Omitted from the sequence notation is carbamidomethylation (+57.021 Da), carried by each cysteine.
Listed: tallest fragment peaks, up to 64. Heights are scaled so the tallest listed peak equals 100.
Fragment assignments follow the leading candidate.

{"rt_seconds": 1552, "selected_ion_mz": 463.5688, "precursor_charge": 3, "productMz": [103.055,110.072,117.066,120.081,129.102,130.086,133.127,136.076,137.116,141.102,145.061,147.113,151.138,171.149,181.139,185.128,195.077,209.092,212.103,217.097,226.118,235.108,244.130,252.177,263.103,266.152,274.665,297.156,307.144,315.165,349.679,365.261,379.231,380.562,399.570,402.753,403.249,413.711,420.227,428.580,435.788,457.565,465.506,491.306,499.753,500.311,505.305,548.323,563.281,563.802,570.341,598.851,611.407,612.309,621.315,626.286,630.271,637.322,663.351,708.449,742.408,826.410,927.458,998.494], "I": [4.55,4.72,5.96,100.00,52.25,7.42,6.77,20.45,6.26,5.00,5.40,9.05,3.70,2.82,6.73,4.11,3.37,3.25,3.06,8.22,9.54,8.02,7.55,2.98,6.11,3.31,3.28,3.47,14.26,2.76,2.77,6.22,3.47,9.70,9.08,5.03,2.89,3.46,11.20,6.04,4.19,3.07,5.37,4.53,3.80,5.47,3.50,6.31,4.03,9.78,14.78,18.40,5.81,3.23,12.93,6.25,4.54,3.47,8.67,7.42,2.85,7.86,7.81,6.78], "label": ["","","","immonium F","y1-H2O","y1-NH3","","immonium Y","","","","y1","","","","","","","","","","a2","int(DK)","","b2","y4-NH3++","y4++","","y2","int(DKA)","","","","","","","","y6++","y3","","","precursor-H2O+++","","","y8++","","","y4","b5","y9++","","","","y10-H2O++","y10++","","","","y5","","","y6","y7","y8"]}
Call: FDKATYDKLCK (0.99)
PTMs: only the fixed ones
Chemical formula: C62H97N15O19S
Calculated monoisotopic mass: 1387.6806 Da
Error: +2.9 ppm
Bond coverage: 10 of 10
From protein: Small ribosomal subunit protein eS25 (RPS25, P62851)
Precursor neutral mass: 1387.685 Da
Residues the ladder does not order: none

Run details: Sample origin: Homo sapiens. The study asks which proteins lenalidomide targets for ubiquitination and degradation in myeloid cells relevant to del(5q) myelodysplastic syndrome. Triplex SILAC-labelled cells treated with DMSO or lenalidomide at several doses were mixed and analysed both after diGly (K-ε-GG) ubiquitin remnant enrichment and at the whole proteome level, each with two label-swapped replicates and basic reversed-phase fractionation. Sample conditions: extract: whole proteome; method: triplex SILAC (light/medium/heavy), basic reversed-phase fractionation, Q Exactive; silac mix: light DMSO, medium lenalidomide 1 uM, heavy lenalidomide 10 uM; fraction: 03. Peptides were fragmented with HCD.